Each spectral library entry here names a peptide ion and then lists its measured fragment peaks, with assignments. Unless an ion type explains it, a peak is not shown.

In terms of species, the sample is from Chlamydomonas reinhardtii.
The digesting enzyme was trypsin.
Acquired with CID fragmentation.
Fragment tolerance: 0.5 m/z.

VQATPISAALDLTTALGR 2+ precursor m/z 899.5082
(400.30,10) = b4
(517.40,8) = y5
(618.48,13) = y6
(700.26,14) = y14 2+
(731.56,10) = y7
(750.47,18) = b8-H2O
(768.49,8) = b8
(777.15,10) = y16-H2O 2+
(846.59,25) = y8
(847.59,10) = y8 isotope
(952.56,9) = b10
(953.62,6) = b10 isotope
(959.61,22) = y9
(960.53,12) = y9 isotope
(1030.72,37) = y10
(1031.59,22) = y10 isotope
(1067.58,10) = b11
(1068.49,7) = b11 isotope
(1101.66,20) = y11
(1102.70,8) = y11 isotope
(1162.72,7) = b12-H2O
(1188.70,27) = y12
(1189.76,16) = y12 isotope
(1398.87,100) = y14
(1399.86,60) = y14 isotope
(1499.85,9) = y15
(1500.86,7) = y15 isotope
(1570.92,14) = y16
(1571.93,9) = y16 isotope
How sure: very high, 99%

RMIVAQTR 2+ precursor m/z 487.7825
(175.14,4) = y1
(401.24,5) = b3
(475.27,5) = y4
(479.27,100) = precursor-H2O 2+
(500.27,5) = b4
(571.29,4) = b5
(574.29,6) = y5
(687.43,11) = y6
(699.43,10) = b6
(700.41,4) = b6 isotope
(783.45,3) = b7-NH3
(818.46,20) = y7
(819.37,9) = y7 isotope
How sure: very high, 99%